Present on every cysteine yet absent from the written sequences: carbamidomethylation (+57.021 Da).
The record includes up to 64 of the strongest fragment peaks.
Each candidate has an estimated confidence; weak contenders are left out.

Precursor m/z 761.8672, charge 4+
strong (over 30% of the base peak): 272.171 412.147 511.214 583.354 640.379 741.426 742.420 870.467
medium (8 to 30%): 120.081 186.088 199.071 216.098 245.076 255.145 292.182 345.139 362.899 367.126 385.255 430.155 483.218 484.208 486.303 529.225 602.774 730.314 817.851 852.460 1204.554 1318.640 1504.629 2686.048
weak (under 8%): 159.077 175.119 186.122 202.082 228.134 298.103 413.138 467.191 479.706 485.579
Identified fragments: 175.119 (y1) | 272.171 (y2) | 385.255 (y3) | 486.303 (y4) | 583.354 (y5) | 292.182 (y5 2+) | 640.379 (y6) | 741.426 (y7) | 870.467 (y8) | 245.076 (b2) | 430.155 (b4) | 529.225 (b5) | 255.145 (y2-NH3) | 852.460 (y8-H2O) | 298.103 (b3-H2O) | 412.147 (b4-H2O) | 511.214 (b5-H2O) | 159.077 (int(AS)) | 186.088 (int(AN)) | 202.082 (int(NS)) | 216.098 (int(SQ)) | 228.134 (int(LN)) | 345.139 (int(SQE)) | 120.081 (imm F)
Best candidate: EDANVFASAM[Oxidation]MHALEVLNSQETGPTLPR (toss-up, 45%); else EDANVFASAMM[Oxidation]HALEVLNSQETGPTLPR (toss-up, 45%)
Protein: Protein enabled homolog (ENAH, Q8N8S7) | Location: 95-122 | Protein's organism: Homo sapiens | Measured neutral mass: 3043.440 Da

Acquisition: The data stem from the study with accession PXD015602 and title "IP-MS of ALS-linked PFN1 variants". Sample: Homo sapiens. Enzyme: trypsin. MS instrument: Q Exactive | fragmentation: HCD.